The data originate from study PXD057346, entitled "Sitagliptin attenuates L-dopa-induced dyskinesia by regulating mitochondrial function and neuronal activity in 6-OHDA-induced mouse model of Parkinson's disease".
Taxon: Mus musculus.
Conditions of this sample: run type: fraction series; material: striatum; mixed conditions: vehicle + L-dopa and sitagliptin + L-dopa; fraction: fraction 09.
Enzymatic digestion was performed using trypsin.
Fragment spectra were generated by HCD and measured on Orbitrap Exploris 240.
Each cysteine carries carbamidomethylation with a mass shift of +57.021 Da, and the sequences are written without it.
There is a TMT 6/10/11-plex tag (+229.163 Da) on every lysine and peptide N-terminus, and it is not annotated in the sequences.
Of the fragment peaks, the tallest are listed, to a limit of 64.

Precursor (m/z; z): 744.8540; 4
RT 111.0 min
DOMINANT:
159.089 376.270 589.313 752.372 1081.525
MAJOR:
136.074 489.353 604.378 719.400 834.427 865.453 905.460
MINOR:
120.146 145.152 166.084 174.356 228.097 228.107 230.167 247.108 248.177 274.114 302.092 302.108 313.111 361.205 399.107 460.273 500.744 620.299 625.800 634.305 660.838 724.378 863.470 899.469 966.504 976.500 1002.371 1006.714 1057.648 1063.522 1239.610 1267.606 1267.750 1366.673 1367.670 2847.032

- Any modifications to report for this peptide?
  Yes. What should be reported: oxidation on M10.

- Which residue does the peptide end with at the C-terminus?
  Lysine (K).

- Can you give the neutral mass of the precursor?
  2975.387 Da, obtained as 4 × (m/z − 1.00728).

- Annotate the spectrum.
  136.074 [Y immonium]; 159.089 [W immonium]; 230.167 [intact tag]; 247.108 [internal-VM[Oxidation]]; 274.114 [internal-DW-CO]; 302.092 [internal-ADD]; 302.108 [internal-DW]; 361.205 [b1]; 376.270 [y1]; 460.273 [b2]; 489.353 [y2]; 589.313 [b3]; 604.378 [y3]; 719.400 [y4]; 724.378 [a4]; 752.372 [b4]; 834.427 [y5]; 865.453 [b5]; 905.460 [y6]; 966.504 [b6]; 976.500 [y7]; 1063.522 [b7-H2O]; 1081.525 [b7]; 1239.610 [a8]; 1267.606 [b8]; 1366.673 [b9]; 1367.670 [b9 isotope]

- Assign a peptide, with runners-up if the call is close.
  MVEYLTDWVM[Oxidation]GTSNQAADDDIK
Probability correct: 0.99

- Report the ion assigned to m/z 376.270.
  The ion at m/z 376.270 is y1, corresponding to the last residue (K), charge 1+.

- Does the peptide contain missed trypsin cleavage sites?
  No site was missed.

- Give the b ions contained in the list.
  b1, b2, b3, b4, b5, b6, b7, b8 and b9.